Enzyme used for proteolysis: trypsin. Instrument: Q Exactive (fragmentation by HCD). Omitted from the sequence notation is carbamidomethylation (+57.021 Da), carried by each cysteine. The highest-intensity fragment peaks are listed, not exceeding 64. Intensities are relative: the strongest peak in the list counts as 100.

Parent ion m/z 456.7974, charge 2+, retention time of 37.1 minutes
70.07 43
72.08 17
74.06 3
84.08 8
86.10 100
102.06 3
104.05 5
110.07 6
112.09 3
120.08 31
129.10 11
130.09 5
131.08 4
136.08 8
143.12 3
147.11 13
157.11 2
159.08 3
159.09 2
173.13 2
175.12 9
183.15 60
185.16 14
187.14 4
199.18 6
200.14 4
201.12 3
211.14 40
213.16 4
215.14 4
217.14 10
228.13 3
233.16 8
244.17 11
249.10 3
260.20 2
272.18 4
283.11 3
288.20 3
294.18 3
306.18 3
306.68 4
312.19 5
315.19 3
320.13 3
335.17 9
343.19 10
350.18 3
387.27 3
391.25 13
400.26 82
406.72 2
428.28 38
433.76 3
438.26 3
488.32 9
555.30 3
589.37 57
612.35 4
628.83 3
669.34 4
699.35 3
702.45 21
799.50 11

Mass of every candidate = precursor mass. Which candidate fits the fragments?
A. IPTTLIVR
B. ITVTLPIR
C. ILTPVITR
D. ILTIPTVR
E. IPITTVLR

It is E, IPITTVLR. Ion types: b and y; matched: 7 for A, 5 for B, 4 for C, 3 for D and 9 for E.

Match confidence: almost certain
Fragment assignments: 86.10 [imm(L/I)]; 400.26 [y7++]; 183.15 [a2+]; 589.37 [y5+]; 70.07 [imm(P)]; 211.14 [b2+]; 702.45 [y6+]; 72.08 [imm(V)]; 185.16 [int(VL-CO)]; 391.25 [y7-H2O++]; 799.50 [y7+]; 488.32 [y4+]; 175.12 [y1+]; 312.19 [int(PIT)]; 187.14 [int(IT-CO)]; 213.16 [int(VL)]; 215.14 [int(IT)]; 201.12 [int(TV)]; 112.09 [imm(R-NH3)]; 387.27 [y3+]; 74.06 [imm(T)]; 294.18 [int(PIT-H2O)]; 288.20 [y2+]; 157.11 [y1-H2O+]; 173.13 [int(TV-CO)]